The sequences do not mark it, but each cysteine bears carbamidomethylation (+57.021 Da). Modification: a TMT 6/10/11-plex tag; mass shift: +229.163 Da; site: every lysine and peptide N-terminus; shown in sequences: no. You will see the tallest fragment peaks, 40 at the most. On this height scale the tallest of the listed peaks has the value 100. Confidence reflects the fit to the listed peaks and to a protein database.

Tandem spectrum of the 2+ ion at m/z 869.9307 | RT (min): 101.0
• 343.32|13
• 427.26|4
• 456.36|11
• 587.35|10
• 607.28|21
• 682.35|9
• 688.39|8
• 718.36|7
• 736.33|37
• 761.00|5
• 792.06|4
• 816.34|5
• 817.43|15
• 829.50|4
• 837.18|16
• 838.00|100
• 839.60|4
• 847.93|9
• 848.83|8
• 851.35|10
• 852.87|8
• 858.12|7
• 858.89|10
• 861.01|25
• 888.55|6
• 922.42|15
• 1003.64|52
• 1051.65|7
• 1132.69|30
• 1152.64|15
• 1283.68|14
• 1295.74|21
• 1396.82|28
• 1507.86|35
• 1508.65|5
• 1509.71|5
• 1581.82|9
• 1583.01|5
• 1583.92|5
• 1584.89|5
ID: ILMTEADEYPDGR [99%]
PTMs: only the fixed ones; Monoisotopic mass: 1737.8446 Da; Share of listed intensity explained: 63%; Cleavages seen: 10 of 12; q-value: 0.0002; Organism: Paratrimastix pyriformis; Observed mass: 1737.847 Da; Stretches of unproven order: P10-D11, G12-R13
Assignments: b1+ at 343.32, y4-NH3+ at 427.26, b2+ at 456.36, b3+ at 587.35, y5+ at 607.28, b4+ at 688.39, y6-H2O+ at 718.36, y6+ at 736.33, b5+ at 817.43, y7+ at 851.35, precursor-H2O++ at 861.01, b6+ at 888.55, y8+ at 922.42, b7+ at 1003.64, y9+ at 1051.65, b8+ at 1132.69, y10+ at 1152.64, y11+ at 1283.68, b9+ at 1295.74, y12+ at 1396.82, b11+ at 1507.86

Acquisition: The sample comes from Paratrimastix pyriformis. The sample: material: cells; tmt channels: differential centrifugation subcellular fractions (LOPIT). Digestion of the proteins employed trypsin. Instrument: Orbitrap Fusion; fragmentation: CID. Expect fragment mass errors of up to 0.5 m/z.